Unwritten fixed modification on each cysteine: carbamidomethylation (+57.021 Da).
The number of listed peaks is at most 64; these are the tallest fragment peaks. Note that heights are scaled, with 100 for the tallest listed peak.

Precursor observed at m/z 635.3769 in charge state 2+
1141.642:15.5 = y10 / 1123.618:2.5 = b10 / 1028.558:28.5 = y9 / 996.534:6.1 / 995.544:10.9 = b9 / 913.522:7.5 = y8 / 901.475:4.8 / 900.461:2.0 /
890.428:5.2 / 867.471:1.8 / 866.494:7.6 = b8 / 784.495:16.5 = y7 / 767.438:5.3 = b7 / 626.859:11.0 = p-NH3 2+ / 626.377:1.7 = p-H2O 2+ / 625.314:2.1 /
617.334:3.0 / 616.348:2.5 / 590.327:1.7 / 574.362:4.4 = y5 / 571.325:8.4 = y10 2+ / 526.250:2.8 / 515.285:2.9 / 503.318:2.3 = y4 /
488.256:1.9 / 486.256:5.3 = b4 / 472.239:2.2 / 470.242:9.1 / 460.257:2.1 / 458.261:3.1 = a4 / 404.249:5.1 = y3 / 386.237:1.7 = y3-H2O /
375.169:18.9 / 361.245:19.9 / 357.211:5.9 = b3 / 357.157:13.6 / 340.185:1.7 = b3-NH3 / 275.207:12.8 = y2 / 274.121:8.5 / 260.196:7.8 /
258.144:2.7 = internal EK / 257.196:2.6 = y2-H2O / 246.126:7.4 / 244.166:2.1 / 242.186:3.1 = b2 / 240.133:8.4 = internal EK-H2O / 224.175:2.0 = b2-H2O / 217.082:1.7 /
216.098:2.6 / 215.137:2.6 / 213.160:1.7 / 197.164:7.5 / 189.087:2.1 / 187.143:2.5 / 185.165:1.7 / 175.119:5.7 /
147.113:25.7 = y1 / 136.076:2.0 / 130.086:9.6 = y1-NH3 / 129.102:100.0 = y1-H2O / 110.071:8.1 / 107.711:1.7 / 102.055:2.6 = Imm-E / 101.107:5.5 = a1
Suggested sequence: KIDEPIAVEKK (secure, 99%)
Calculated monoisotopic mass: 1268.7340 Da
Error: +4.1 ppm
Backbone bonds with an ion: 9 of 10
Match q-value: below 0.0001
Protein match: Uncharacterized protein (A0A7M7IMA8)
Residues: 190-200
Protein's organism: Nasonia vitripennis
Measured neutral mass: 1268.739 Da

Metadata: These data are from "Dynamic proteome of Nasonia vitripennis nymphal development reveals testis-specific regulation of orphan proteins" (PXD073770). The sample originates from Nasonia vitripennis. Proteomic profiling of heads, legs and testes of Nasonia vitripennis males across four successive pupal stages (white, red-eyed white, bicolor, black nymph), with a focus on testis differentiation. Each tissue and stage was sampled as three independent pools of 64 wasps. Proteins were cut into peptides with trypsin. Instrument: Q Exactive HF.